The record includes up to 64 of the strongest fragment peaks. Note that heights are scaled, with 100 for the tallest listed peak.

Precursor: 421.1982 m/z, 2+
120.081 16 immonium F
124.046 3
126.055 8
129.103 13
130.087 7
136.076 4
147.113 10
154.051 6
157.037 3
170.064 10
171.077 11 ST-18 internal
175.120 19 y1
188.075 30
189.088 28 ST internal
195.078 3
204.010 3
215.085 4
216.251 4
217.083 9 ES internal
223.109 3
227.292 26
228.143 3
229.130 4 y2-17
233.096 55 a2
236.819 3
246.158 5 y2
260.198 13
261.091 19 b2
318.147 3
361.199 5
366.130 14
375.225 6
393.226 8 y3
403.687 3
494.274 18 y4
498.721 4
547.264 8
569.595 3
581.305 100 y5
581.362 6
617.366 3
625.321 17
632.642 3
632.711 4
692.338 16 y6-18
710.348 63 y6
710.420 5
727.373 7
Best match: MESTFAR, probability 99%
Mods: none; Molecular formula: C35H56N10O12S; Calculated mass: 840.3800 Da; Bond coverage: 6 of 6; Neutral mass: 840.382 Da

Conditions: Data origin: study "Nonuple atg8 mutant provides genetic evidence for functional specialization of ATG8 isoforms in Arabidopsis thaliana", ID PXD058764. The sample comes from Arabidopsis thaliana. Recorded for this sample: strain: Col-0; material: seedlings, 7-day-old; extract: streptavidin pull-down of biotinylated proteins, on-bead trypsin digest. The digesting enzyme was trypsin. The spectra come from Orbitrap Exploris 480, and fragmentation was by HCD.